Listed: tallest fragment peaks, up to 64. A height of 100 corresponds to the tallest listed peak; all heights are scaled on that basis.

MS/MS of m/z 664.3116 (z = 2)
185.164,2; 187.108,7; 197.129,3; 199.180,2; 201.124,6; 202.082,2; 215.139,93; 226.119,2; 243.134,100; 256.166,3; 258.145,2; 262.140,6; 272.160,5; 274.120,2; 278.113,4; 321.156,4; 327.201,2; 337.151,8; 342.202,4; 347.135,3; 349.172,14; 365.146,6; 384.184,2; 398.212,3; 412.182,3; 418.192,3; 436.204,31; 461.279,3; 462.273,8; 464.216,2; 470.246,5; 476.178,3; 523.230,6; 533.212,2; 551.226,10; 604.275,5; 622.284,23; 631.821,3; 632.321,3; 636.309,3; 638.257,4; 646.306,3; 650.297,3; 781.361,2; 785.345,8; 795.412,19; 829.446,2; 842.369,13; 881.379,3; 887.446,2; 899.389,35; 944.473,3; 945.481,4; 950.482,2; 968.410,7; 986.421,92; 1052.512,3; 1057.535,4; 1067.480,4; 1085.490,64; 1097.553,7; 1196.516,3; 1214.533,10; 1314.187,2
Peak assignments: 262.140 [y2+ +DK], 349.172 [y3+ +S], 436.204 [y4+ +S], 622.284 [y5+ +W], 785.345 [y6+ +Y], 842.369 [y7+ +G], 899.389 [y8+ +G], 986.421 [y9+ +S], 1085.490 [y10+ +V], 1214.533 [y11+ +E], 243.134 [b2+ +LE], 342.202 [b3+ +V], 418.192 [y4-H2O+], 604.275 [y5-H2O+], 881.379 [y8-H2O+], 968.410 [y9-H2O+], 1067.480 [y10-H2O+], 1196.516 [y11-H2O+], 215.139 [a2+], 187.108 [internal-VS], 202.082 [internal-SGG], 274.120 [internal-WS], 278.113 [internal-GGY], 365.146 [internal-SGGY], 476.178 [internal-WSSD]
Match: LEVSGGYWSSDK
Probability correct: 99%
Monoisotopic mass: 1326.6092 Da
Explained intensity: 78%
Backbone bonds with an ion: 10 of 11
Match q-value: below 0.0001
Observed mass: 1326.609 Da
Order not shown by the fragments: D11-K12

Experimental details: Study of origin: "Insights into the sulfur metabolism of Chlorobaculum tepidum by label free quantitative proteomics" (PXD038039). The origin of the sample is Chlorobaculum tepidum TLS. Recorded for this sample: material: whole cell lysate; time: 40 hours post incubation. Peptides were generated by digestion with trypsin. Which fragmentation method? HCD.